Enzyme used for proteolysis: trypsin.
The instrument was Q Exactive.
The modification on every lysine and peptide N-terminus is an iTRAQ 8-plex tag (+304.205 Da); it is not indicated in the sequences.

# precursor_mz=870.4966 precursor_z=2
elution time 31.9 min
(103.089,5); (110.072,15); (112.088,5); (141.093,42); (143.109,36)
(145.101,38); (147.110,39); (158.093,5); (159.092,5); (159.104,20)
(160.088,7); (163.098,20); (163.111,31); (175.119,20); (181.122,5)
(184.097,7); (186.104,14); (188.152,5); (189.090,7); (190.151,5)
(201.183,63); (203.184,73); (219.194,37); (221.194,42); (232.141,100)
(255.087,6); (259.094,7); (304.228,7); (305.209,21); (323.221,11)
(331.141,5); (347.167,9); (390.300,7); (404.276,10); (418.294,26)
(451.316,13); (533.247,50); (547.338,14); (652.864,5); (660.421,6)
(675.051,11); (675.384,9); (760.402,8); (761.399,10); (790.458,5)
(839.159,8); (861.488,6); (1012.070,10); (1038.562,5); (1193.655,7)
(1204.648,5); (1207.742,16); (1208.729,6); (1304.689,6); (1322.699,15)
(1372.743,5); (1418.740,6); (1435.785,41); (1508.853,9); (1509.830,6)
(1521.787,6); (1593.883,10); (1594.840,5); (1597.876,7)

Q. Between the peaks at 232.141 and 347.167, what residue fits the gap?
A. The gap amounts to 115.026; the matching residue is asparagine (N) with deamidation at residue mass 115.027.

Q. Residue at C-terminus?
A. That is arginine (R).

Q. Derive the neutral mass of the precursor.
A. 1738.979 Da, from (m/z − 1.00728) × 2.

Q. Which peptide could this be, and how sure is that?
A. IQ(deam)LKDWN(deam)GR (confident)

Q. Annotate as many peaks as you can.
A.
imm(R-17): 112.09
y1-17: 158.09
imm(W): 159.09
y1: 175.12
y2: 232.14
y3: 347.17
a1: 390.30
b1: 418.29
y4: 533.25
b2: 547.34
b3: 660.42
int(Q(deam)LKD): 790.46
precursor-18(2+): 861.49
y7: 1193.66
b5: 1207.74
y8-18: 1304.69
y8: 1322.70
b7: 1508.85

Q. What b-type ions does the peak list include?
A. b1, b2, b3, b5 and b7.

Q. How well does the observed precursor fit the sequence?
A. From the calculated m/z, 870.4986, an error of -2.4 ppm follows.

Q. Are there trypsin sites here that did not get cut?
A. The count is 1, after K4.

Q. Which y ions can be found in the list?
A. y1, y2, y3, y4, y7 and y8.